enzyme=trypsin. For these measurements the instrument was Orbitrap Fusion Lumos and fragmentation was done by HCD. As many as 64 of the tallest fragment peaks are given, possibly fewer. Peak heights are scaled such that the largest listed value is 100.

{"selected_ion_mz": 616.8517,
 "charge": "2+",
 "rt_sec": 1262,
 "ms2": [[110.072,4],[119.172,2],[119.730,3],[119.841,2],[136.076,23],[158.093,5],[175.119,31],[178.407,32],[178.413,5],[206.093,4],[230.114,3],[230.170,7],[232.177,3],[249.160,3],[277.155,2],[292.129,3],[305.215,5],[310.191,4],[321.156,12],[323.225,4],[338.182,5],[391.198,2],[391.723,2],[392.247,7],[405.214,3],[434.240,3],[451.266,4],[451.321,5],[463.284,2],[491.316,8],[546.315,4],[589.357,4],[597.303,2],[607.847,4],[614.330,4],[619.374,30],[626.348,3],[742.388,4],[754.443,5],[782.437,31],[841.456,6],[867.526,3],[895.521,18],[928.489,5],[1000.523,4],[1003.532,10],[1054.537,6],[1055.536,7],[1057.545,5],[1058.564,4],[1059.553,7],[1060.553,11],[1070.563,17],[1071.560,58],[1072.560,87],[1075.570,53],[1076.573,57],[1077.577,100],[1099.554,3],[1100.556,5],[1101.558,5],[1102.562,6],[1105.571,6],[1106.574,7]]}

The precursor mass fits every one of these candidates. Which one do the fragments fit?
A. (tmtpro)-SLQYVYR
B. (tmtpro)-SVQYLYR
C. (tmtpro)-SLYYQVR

Answer: B
Matched b and y ions: 6 for A, 11 for B and 4 for C.

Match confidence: very strong, 99%
Identified fragments: 136.076 [imm(Y)], 158.093 [y1-NH3+], 175.119 [y1+], 305.215 [tag ion], 321.156 [y2-NH3+], 338.182 [y2+], 391.198 [int. VQY], 392.247 [b1+], 405.214 [int. QYL], 434.240 [y3-NH3+], 451.266 [y3+], 491.316 [b2+], 597.303 [y4-NH3+], 607.847 [p-H2O++], 614.330 [y4+], 619.374 [b3+], 742.388 [y5+], 754.443 [a4+], 782.437 [b4+], 841.456 [y6+], 867.526 [a5+], 895.521 [b5+]